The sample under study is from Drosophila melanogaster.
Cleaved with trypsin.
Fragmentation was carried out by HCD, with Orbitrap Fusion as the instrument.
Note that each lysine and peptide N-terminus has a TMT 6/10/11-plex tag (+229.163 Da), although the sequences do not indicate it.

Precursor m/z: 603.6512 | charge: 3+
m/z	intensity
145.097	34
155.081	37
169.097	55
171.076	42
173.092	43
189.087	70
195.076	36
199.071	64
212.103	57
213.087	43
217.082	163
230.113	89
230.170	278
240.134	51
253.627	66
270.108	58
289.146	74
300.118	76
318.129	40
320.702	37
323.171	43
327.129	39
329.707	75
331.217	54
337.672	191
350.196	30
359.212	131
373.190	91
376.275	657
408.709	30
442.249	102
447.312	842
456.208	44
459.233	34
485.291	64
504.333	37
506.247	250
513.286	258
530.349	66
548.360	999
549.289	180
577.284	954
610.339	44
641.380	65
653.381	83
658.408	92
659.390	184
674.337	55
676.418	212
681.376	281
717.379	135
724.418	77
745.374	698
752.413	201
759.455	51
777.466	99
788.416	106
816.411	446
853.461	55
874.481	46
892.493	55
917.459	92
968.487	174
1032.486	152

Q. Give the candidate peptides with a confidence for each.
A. EM[Oxidation]APAATDTQTAK
Estimated confidence: high

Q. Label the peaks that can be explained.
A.
m/z 145.097: internal AT-CO
m/z 155.081: internal AT-H2O
m/z 169.097: internal AP
m/z 173.092: internal AT
m/z 189.087: internal TD-CO
m/z 199.071: internal TD-H2O
m/z 212.103: internal TQ-H2O
m/z 217.082: internal TD
m/z 230.113: internal TQ
m/z 230.170: whole tag
m/z 240.134: internal APA
m/z 300.118: internal TDT-H2O
m/z 318.129: internal TDT
m/z 329.707: y4-H2O++
m/z 331.217: a1
m/z 359.212: b1
m/z 376.275: y1
m/z 442.249: b2-CH4SO
m/z 447.312: y2
m/z 456.208: internal PAATD
m/z 506.247: b2
m/z 513.286: b3-CH4SO
m/z 530.349: y3-H2O
m/z 548.360: y3
m/z 549.289: a3
m/z 577.284: b3
m/z 610.339: b4-CH4SO
m/z 658.408: y4-H2O
m/z 659.390: y4-NH3
m/z 674.337: b4
m/z 676.418: y4
m/z 681.376: b5-CH4SO
m/z 717.379: a5
m/z 745.374: b5
m/z 752.413: b6-CH4SO
m/z 759.455: y5-H2O
m/z 777.466: y5
m/z 788.416: a6
m/z 816.411: b6
m/z 853.461: b7-CH4SO
m/z 874.481: y6-H2O
m/z 892.493: y6
m/z 917.459: b7
m/z 968.487: b8-CH4SO
m/z 1032.486: b8

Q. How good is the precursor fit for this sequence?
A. Referenced to the computed m/z of 603.6537, the error is -4.1 ppm.

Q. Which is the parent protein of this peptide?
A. NADP-retinol dehydrogenase (CG30491;CG30495, Q7JUS1), residues 301 to 313.